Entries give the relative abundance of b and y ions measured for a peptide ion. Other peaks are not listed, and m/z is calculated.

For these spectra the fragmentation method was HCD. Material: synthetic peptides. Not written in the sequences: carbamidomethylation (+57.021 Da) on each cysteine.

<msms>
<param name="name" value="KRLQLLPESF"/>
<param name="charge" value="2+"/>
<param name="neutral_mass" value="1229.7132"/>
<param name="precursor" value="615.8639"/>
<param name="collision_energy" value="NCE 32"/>
<peakList>
<pt mz="752.514" RelativeIntensity="100" ion="b(6)"/>
<pt mz="479.214" RelativeIntensity="40" ion="y(4)"/>
<pt mz="978.609" RelativeIntensity="25" ion="b(8)"/>
<pt mz="253.118" RelativeIntensity="22" ion="y(2)"/>
<pt mz="166.086" RelativeIntensity="18" ion="y(1)"/>
<pt mz="639.430" RelativeIntensity="16" ion="b(5)"/>
<pt mz="489.808" RelativeIntensity="7" ion="b(8)++"/>
<pt mz="533.324" RelativeIntensity="6" ion="b(9)++"/>
<pt mz="376.761" RelativeIntensity="5" ion="b(6)++"/>
<pt mz="425.287" RelativeIntensity="4" ion="b(7)++"/>
<pt mz="526.346" RelativeIntensity="4" ion="b(4)"/>
<pt mz="592.298" RelativeIntensity="4" ion="y(5)"/>
<pt mz="1065.641" RelativeIntensity="4" ion="b(9)"/>
<pt mz="320.219" RelativeIntensity="3" ion="b(5)++"/>
<pt mz="382.161" RelativeIntensity="3" ion="y(3)"/>
<pt mz="285.203" RelativeIntensity="1" ion="b(2)"/>
<pt mz="849.567" RelativeIntensity="1" ion="b(7)"/>
</peakList>
</msms>

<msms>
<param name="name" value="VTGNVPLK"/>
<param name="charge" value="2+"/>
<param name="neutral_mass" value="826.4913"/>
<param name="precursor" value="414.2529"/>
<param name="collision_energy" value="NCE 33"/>
<peakList>
<pt mz="357.250" RelativeIntensity="100" ion="y(3)"/>
<pt mz="728.430" RelativeIntensity="43" ion="y(7)"/>
<pt mz="627.382" RelativeIntensity="36" ion="y(6)"/>
<pt mz="147.113" RelativeIntensity="20" ion="y(1)"/>
<pt mz="201.123" RelativeIntensity="10" ion="b(2)"/>
<pt mz="260.197" RelativeIntensity="8" ion="y(2)"/>
<pt mz="372.188" RelativeIntensity="6" ion="b(4)"/>
<pt mz="456.318" RelativeIntensity="6" ion="y(4)"/>
<pt mz="570.361" RelativeIntensity="3" ion="y(5)"/>
<pt mz="258.145" RelativeIntensity="1" ion="b(3)"/>
</peakList>
</msms>

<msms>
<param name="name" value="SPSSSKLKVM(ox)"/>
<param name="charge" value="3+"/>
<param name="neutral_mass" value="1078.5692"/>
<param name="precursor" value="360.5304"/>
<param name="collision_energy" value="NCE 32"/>
<peakList>
<pt mz="506.301" RelativeIntensity="100" ion="y(4)"/>
<pt mz="166.053" RelativeIntensity="83" ion="y(1)"/>
<pt mz="393.217" RelativeIntensity="77" ion="y(3)"/>
<pt mz="265.122" RelativeIntensity="69" ion="y(2)"/>
<pt mz="448.250" RelativeIntensity="66" ion="y(8)++"/>
<pt mz="185.092" RelativeIntensity="49" ion="b(2)"/>
<pt mz="404.733" RelativeIntensity="30" ion="y(7)++"/>
<pt mz="721.428" RelativeIntensity="27" ion="y(6)"/>
<pt mz="496.776" RelativeIntensity="23" ion="y(9)++"/>
<pt mz="634.396" RelativeIntensity="22" ion="y(5)"/>
<pt mz="361.217" RelativeIntensity="18" ion="y(6)++"/>
<pt mz="895.492" RelativeIntensity="16" ion="y(8)"/>
<pt mz="808.460" RelativeIntensity="15" ion="y(7)"/>
<pt mz="272.124" RelativeIntensity="11" ion="b(3)"/>
<pt mz="359.156" RelativeIntensity="9" ion="b(4)"/>
<pt mz="317.701" RelativeIntensity="8" ion="y(5)++"/>
<pt mz="253.654" RelativeIntensity="4" ion="y(4)++"/>
</peakList>
</msms>

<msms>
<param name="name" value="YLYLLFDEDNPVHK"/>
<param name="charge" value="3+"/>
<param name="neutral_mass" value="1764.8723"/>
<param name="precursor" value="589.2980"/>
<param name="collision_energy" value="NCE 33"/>
<peakList>
<pt mz="277.155" RelativeIntensity="100" ion="b(2)"/>
<pt mz="1100.501" RelativeIntensity="40" ion="y(9)"/>
<pt mz="953.432" RelativeIntensity="34" ion="y(8)"/>
<pt mz="284.172" RelativeIntensity="23" ion="y(2)"/>
<pt mz="480.293" RelativeIntensity="21" ion="y(4)"/>
<pt mz="1213.585" RelativeIntensity="21" ion="y(10)"/>
<pt mz="550.754" RelativeIntensity="14" ion="y(9)++"/>
<pt mz="607.296" RelativeIntensity="14" ion="y(10)++"/>
<pt mz="838.405" RelativeIntensity="13" ion="y(7)"/>
<pt mz="440.218" RelativeIntensity="12" ion="b(3)"/>
<pt mz="594.336" RelativeIntensity="12" ion="y(5)"/>
<pt mz="709.363" RelativeIntensity="12" ion="y(6)"/>
<pt mz="147.113" RelativeIntensity="7" ion="y(1)"/>
<pt mz="745.370" RelativeIntensity="6" ion="y(12)++"/>
<pt mz="663.838" RelativeIntensity="5" ion="y(11)++"/>
<pt mz="477.220" RelativeIntensity="4" ion="y(8)++"/>
<pt mz="553.302" RelativeIntensity="4" ion="b(4)"/>
<pt mz="383.240" RelativeIntensity="2" ion="y(3)"/>
<pt mz="419.706" RelativeIntensity="2" ion="y(7)++"/>
<pt mz="1326.669" RelativeIntensity="2" ion="y(11)"/>
<pt mz="240.650" RelativeIntensity="1" ion="y(4)++"/>
</peakList>
</msms>